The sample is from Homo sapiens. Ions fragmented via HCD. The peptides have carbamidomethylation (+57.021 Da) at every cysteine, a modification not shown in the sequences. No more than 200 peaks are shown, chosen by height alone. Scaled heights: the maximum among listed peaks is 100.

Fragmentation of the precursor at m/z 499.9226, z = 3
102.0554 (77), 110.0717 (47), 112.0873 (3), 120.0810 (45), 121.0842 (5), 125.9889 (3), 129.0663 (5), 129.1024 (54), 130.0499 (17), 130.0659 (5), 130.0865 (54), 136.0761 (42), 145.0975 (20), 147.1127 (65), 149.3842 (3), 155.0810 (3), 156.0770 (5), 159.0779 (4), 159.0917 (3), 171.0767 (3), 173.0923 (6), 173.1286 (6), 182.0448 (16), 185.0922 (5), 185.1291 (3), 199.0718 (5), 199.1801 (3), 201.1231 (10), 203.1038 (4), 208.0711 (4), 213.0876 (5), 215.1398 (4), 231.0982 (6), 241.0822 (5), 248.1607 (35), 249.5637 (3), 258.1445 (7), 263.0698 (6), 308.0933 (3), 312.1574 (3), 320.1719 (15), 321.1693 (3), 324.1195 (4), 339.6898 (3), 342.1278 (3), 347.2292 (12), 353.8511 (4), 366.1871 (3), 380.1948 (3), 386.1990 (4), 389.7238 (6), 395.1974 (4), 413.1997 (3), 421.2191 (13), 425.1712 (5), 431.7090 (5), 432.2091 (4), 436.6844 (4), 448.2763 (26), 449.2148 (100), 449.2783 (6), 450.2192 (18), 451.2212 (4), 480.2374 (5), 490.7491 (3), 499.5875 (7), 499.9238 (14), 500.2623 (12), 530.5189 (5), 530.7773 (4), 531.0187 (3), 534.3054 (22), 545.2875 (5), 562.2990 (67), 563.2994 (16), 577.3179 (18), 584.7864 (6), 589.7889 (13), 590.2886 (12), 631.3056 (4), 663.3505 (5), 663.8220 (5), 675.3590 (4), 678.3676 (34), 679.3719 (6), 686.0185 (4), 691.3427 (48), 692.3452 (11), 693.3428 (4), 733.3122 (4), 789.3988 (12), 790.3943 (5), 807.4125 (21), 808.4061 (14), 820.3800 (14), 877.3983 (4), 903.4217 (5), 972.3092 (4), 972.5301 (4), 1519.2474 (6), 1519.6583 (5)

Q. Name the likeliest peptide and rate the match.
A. RYEIEETETVTK, strong

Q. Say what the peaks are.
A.
102.0554: immonium E
112.0873: immonium R-NH3
129.1024: y1-H2O
130.0865: y1-NH3
136.0761: immonium Y
147.1127: y1
173.1286: int TV-CO
201.1231: int TV
203.1038: int ET-CO
213.0876: int ET-H2O
231.0982: int ET
248.1607: y2
320.1719: b2
339.6898: y6++
347.2292: y3
421.2191: a3
448.2763: y4
449.2148: b3
449.2783: y4 M+1
450.2192: b3 M+1
451.2212: b3 M+2
534.3054: a4
562.2990: b4
563.2994: b4 M+1
577.3179: y5
589.7889: y10++
590.2886: y10++ M+1
663.3505: a5
678.3676: y6
679.3719: y6 M+1
691.3427: b5
692.3452: b5 M+1
693.3428: b5 M+2
789.3988: y7-H2O
807.4125: y7
820.3800: b6
903.4217: b7-H2O